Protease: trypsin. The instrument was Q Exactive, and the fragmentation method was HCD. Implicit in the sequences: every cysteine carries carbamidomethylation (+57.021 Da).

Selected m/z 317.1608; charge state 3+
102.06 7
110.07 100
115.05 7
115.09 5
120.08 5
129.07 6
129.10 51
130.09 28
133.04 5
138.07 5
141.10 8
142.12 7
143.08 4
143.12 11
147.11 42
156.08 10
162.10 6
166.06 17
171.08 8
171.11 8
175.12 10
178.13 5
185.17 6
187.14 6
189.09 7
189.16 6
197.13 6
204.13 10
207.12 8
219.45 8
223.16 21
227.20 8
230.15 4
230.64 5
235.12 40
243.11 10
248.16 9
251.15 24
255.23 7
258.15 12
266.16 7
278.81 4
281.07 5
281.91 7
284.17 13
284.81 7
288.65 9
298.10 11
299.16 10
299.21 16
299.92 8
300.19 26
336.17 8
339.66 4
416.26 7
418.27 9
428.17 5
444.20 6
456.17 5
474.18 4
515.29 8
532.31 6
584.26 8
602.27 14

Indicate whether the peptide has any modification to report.
No, there is none to report.

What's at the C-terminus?
K (lysine).

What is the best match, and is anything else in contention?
{"PHLGTCHK": "very high"}

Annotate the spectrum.
110.07 -> H immonium, 129.10 -> y1-H2O, 130.09 -> y1-NH3, 133.04 -> C(cam) immonium, 147.11 -> y1, 207.12 -> a2, 235.12 -> b2, 266.16 -> y2-H2O, 284.17 -> y2, 284.81 -> y7 3+, 444.20 -> y3, 456.17 -> internal GTCH, 584.26 -> y5-H2O, 602.27 -> y5